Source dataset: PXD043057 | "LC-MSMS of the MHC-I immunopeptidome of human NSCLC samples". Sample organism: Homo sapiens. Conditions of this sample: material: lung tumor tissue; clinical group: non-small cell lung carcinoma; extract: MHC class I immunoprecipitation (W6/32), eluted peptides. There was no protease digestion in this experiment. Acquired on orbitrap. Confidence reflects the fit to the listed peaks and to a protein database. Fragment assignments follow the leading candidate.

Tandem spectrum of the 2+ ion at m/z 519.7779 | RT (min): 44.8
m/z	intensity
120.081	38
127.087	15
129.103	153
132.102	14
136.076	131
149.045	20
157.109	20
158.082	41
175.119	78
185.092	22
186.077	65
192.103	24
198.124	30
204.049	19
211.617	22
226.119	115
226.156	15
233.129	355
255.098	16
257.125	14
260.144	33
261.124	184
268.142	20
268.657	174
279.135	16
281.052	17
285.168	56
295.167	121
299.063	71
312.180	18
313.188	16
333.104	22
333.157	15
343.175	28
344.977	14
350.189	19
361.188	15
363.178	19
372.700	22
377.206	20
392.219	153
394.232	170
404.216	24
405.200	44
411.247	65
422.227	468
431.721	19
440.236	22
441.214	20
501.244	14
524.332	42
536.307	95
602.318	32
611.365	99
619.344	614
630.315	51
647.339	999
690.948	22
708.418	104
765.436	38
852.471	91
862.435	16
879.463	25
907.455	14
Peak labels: b5 (647.339), a5 (619.344), b3 (422.227), int. PY-CO (233.129), int. PY (261.124), a3 (394.232), y3 (392.219), immonium Y (136.076), y2 (295.167), int. PQ (226.119), b2 (285.168), b5-NH3 (630.315), b3-NH3 (405.200), b4++ (260.144), int. PQ-CO (198.124), a7 (879.463), b3-H2O (404.216), b6++ (372.700), b2-NH3 (268.142), int. QHP (363.178), y1 (132.102), b7 (907.455)
Suggested sequence: RQHPQPYI
ID confidence: 99%
Molecular formula: C47H71N15O12
Precursor error: +0.6 ppm
Protein's organism: Homo sapiens
Neutral mass: 1037.541 Da